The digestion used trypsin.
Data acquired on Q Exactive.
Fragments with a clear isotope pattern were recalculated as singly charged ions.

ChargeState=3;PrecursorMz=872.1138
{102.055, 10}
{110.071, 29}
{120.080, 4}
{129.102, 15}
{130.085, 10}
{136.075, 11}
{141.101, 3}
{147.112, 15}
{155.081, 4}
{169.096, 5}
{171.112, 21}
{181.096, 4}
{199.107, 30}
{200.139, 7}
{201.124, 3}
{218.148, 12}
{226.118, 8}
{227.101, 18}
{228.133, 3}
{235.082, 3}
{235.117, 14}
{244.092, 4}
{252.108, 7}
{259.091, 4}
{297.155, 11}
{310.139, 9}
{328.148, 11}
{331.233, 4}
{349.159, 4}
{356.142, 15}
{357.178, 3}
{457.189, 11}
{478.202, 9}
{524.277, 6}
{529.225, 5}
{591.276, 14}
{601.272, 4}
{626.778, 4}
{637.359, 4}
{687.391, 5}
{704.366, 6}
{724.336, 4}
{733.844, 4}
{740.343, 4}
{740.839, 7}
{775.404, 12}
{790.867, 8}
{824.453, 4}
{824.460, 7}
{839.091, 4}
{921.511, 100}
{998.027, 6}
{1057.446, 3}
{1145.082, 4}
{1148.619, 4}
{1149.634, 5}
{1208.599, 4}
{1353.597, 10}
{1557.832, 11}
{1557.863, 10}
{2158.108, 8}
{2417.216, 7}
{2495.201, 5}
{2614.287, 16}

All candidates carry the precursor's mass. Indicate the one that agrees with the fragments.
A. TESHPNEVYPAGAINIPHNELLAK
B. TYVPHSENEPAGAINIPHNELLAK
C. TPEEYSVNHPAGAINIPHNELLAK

TPEEYSVNHPAGAINIPHNELLAK, candidate C. For the b and y ions, the match counts are 12 for A, 12 for B and 18 for C.

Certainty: 0.99
What each peak is:
102.06 E immonium
110.07 H immonium
129.10 y1-H2O
130.09 y1-NH3
136.08 Y immonium
141.10 int. PA-CO
147.11 y1
169.10 int. PA
171.11 a2
181.10 b2-H2O
199.11 b2
200.14 y2-H2O
201.12 y2-NH3
218.15 y2
226.12 int. PAG
227.10 int. PE
228.13 int. IN
235.12 int. HP
244.09 int. NE
252.11 int. NH
259.09 int. EE
297.16 int. PAGA
310.14 b3-H2O
328.15 b3
331.23 y3
349.16 int. NHP
356.14 int. PEE
457.19 b4
478.20 int. PHNE
524.28 int. PAGAIN
529.23 b9++
687.39 y6
704.37 int. PHNELL
733.84 b14++
790.87 b15++
824.46 y7
921.51 y8
998.03 y19++
1057.45 b9
1148.62 y10
1208.60 y22++
1353.60 b13
1557.86 y15
2158.11 y20